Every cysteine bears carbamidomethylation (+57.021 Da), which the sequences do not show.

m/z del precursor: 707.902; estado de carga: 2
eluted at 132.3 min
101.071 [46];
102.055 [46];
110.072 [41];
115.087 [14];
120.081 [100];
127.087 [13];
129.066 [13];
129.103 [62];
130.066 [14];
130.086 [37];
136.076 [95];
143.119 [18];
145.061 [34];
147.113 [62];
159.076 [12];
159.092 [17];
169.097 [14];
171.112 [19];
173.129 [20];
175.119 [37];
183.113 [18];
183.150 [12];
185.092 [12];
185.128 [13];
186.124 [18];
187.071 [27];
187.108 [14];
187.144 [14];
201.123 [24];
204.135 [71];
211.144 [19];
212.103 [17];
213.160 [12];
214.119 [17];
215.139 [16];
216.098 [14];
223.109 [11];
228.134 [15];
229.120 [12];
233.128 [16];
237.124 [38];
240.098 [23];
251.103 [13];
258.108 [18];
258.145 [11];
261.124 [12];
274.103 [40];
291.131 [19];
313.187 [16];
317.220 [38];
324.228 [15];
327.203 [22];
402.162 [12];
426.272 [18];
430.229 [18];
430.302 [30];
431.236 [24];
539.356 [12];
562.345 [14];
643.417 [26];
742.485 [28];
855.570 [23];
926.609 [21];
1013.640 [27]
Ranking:
1) SGEQSALVNVLIGK | 99%
Theoretical neutral mass: 1413.7827 Da
Matched intensity: 44%
Cleavages seen: 11 of 13
From protein: 2-hydroxyacyl-CoA lyase 2 (T26C12.1, O61856)
Position in protein: 617-630
Organism: Caenorhabditis elegans
Measured neutral mass: 1413.789 Da
Matched peaks:
101.071 [46] = immonium Q;
102.055 [46] = immonium E;
110.072 [41] = none;
115.087 [14] = none;
120.081 [100] = none;
127.087 [13] = none;
129.066 [13] = none;
129.103 [62] = y1-H2O;
130.066 [14] = none;
130.086 [37] = y1-NH3;
136.076 [95] = none;
143.119 [18] = none;
145.061 [34] = b2;
147.113 [62] = y1;
159.076 [12] = none;
159.092 [17] = none;
169.097 [14] = none;
171.112 [19] = none;
173.129 [20] = none;
175.119 [37] = none;
183.113 [18] = none;
183.150 [12] = none;
185.092 [12] = none;
185.128 [13] = none;
186.124 [18] = y2-H2O;
187.071 [27] = none;
187.108 [14] = y2-NH3;
187.144 [14] = none;
201.123 [24] = none;
204.135 [71] = y2;
211.144 [19] = none;
212.103 [17] = none;
213.160 [12] = none;
214.119 [17] = none;
215.139 [16] = none;
216.098 [14] = none;
223.109 [11] = none;
228.134 [15] = none;
229.120 [12] = none;
233.128 [16] = none;
237.124 [38] = none;
240.098 [23] = none;
251.103 [13] = none;
258.108 [18] = none;
258.145 [11] = none;
261.124 [12] = none;
274.103 [40] = b3;
291.131 [19] = none;
313.187 [16] = int VNV;
317.220 [38] = y3;
324.228 [15] = none;
327.203 [22] = int LVN;
402.162 [12] = b4;
426.272 [18] = int LVNV;
430.229 [18] = none;
430.302 [30] = y4;
431.236 [24] = none;
539.356 [12] = none;
562.345 [14] = y11-H2O²⁺;
643.417 [26] = y6;
742.485 [28] = y7;
855.570 [23] = y8;
926.609 [21] = y9;
1013.640 [27] = y10

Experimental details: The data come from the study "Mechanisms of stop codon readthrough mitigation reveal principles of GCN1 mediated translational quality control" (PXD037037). The study's record names Caenorhabditis elegans and Homo sapiens. The digest was prepared with trypsin. Spectra from Q Exactive HF, fragmentation method HCD.